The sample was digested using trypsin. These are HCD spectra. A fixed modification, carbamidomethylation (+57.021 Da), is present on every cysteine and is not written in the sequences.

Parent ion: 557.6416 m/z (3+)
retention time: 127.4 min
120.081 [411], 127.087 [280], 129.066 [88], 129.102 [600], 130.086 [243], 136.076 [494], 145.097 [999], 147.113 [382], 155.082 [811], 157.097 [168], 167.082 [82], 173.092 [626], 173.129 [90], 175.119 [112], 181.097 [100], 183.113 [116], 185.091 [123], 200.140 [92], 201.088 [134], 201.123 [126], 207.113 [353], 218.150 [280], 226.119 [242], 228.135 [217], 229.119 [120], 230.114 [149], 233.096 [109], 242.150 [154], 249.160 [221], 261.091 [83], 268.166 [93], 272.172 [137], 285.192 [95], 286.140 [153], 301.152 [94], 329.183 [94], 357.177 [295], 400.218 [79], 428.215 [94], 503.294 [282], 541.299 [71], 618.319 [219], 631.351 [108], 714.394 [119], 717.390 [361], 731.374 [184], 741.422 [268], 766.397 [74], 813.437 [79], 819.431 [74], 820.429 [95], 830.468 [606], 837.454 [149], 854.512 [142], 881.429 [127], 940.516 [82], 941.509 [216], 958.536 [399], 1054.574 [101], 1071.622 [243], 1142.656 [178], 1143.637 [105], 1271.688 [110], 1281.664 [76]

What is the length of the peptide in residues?
Peptide length = 16 residues.

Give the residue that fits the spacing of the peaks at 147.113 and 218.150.
A difference of 71.037 is observed; it matches alanine (A), residue mass 71.037.

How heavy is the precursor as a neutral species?
Subtract 1.00728 from the m/z and multiply the result by 3: 1669.903 Da.

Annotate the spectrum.
y1 +K 147.11
y2 +A 218.15
y4 +RE 503.29
y5 +D 618.32
y6 +V 717.39
y7 +L 830.47
y8 +Q 958.54
y9 +L 1071.62
y10 +A 1142.66
y11 +E 1271.69
y13++ +GV 714.39
b2 +AT 173.09
b4 +AG 301.15
b5 +V 400.22
y1-H2O 129.10
y1-NH3 130.09
y2-H2O 200.14
y2-NH3 201.12
y3-H2O 329.18
y7-NH3 813.44
y8-H2O 940.52
y8-NH3 941.51
y9-NH3 1054.57
b2-H2O 155.08
b3-H2O 226.12
a2 145.10
int(AG) 129.07
int(GV) 157.10
int(EA) 201.09
int(AGV) 228.14
int(VE) 229.12
int(TAG) 230.11
int(LQ) 242.15
int(GVE) 286.14
int(AGVE) 357.18

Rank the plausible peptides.
ATAGVEALQLVDREAK
Estimated confidence: high

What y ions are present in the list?
y1, y2, y4, y5, y6, y7, y8, y9, y10, y11 and y13.

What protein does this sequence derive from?
Prolyl 3-hydroxylase 2 (P3H2, Q8IVL5), residues 193 to 208.